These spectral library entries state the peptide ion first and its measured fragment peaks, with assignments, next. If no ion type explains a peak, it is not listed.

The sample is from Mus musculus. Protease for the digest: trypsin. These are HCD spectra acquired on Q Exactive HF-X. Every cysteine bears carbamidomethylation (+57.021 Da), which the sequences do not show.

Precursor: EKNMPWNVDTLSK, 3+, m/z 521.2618
	102.056   29 a1
	104.053   31 imm(M)
	129.103   95 y1-H2O
	130.086   20 y1-NH3
	147.113   41 y1
	159.092   100 imm(W)
	173.129   42 internal LS-CO
	201.123   28 internal LS
	234.145   53 y2
	240.134   32 b2-H2O
	256.145   19 internal PW-CO
	284.140   22 internal PW
	347.230   22 y3
	448.277   38 y4
	485.217   33 b4-H2O
	563.304   91 y5
	582.268   20 b5-H2O
	662.374   58 y6
	759.391   19 y7-NH3
	776.415   70 y7
Assignment confidence: 99%